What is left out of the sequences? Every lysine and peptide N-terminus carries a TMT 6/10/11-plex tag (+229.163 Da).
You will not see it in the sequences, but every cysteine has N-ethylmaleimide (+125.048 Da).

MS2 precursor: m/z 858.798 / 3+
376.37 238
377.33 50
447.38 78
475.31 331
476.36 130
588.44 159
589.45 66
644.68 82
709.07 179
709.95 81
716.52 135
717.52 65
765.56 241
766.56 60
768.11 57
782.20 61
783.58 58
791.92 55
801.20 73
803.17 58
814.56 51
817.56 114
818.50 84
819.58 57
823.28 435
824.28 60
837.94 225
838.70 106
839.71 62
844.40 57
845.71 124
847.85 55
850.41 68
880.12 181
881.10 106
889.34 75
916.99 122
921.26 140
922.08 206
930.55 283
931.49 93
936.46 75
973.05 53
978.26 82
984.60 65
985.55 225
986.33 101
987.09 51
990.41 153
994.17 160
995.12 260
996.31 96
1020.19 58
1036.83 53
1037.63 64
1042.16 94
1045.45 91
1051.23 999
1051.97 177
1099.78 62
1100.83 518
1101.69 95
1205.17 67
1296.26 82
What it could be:
1. IPHFGYCDEIDLTQLVK (prob. 0.99)
PTMs: only the fixed ones; Calculated monoisotopic mass: 2573.3605 Da; Intensity explained: 33%; Bonds covered: 8 of 16; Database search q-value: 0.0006; Measured neutral mass: 2573.372 Da; Residues the ladder does not order: I1-E9
Fragment annotation:
376.37 238 y_1
377.33 50 y_1 M+1
447.38 78 unassigned
475.31 331 y_2
476.36 130 y_2 M+1
588.44 159 y_3
589.45 66 y_3 M+1
644.68 82 y_9(2+) or b_8(2+)
709.07 179 b_9(2+)
709.95 81 unassigned
716.52 135 y_4
717.52 65 y_4 M+1
765.56 241 b_10(2+)
766.56 60 unassigned
768.11 57 unassigned
782.20 61 unassigned
783.58 58 unassigned
791.92 55 unassigned
801.20 73 unassigned
803.17 58 unassigned
814.56 51 unassigned
817.56 114 y_5
818.50 84 unassigned
819.58 57 unassigned
823.28 435 b_11(2+)
824.28 60 unassigned
837.94 225 unassigned
838.70 106 unassigned
839.71 62 unassigned
844.40 57 unassigned
845.71 124 unassigned
847.85 55 unassigned
850.41 68 unassigned
880.12 181 unassigned
881.10 106 unassigned
889.34 75 unassigned
916.99 122 y_13-H2O(2+)
921.26 140 unassigned
922.08 206 unassigned
930.55 283 y_6
931.49 93 y_6 M+1
936.46 75 unassigned
973.05 53 unassigned
978.26 82 unassigned
984.60 65 unassigned
985.55 225 unassigned
986.33 101 unassigned
987.09 51 unassigned
990.41 153 unassigned
994.17 160 b_14(2+)
995.12 260 unassigned
996.31 96 unassigned
1020.19 58 unassigned
1036.83 53 unassigned
1037.63 64 unassigned
1042.16 94 unassigned
1045.45 91 unassigned
1051.23 999 unassigned
1051.97 177 unassigned
1099.78 62 unassigned
1100.83 518 unassigned
1101.69 95 unassigned
1205.17 67 unassigned
1296.26 82 unassigned

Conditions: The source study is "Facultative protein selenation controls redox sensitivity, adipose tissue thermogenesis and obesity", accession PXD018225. The biological source of the sample is Mus musculus. Protein digestion was performed with trypsin. How were the spectra acquired? On LTQ Orbitrap Velos, using CID. Fragment masses are of low resolution, good to about 0.5 m/z.